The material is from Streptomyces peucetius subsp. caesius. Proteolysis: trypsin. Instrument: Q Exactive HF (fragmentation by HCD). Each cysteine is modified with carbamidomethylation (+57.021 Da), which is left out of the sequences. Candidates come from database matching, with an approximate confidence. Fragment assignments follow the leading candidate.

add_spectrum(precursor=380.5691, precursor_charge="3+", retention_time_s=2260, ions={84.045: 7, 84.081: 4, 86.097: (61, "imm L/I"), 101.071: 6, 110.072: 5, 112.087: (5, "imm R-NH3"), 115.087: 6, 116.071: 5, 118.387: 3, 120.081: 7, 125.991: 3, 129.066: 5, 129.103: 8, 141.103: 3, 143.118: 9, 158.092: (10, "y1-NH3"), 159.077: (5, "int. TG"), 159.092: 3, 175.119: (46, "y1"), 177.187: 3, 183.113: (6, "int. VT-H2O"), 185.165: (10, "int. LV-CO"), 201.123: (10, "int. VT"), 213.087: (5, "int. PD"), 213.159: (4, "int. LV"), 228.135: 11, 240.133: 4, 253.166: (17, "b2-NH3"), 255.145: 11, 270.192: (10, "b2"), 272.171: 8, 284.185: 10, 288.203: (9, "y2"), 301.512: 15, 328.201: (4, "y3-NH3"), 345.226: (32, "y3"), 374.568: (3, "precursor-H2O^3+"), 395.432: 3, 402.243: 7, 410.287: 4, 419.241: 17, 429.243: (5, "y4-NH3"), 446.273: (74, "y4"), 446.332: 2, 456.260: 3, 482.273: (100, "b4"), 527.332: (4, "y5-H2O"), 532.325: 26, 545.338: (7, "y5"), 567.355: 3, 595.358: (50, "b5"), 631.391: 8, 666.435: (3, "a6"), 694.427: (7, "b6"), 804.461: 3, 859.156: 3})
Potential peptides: {"IRPDLVTGLR": "high"}
Modified residues: none | Elemental formula: C50H90N16O14 | Calculated mass: 1138.6822 Da | Precursor mass error: +2.8 ppm
Probably co-isolated: GAVLFPR, charge 2, m/z 380.23; its peaks: b2 129.066 | b3 228.135 | y2 272.171 | y3 419.241 | y4 532.325 | y5 631.391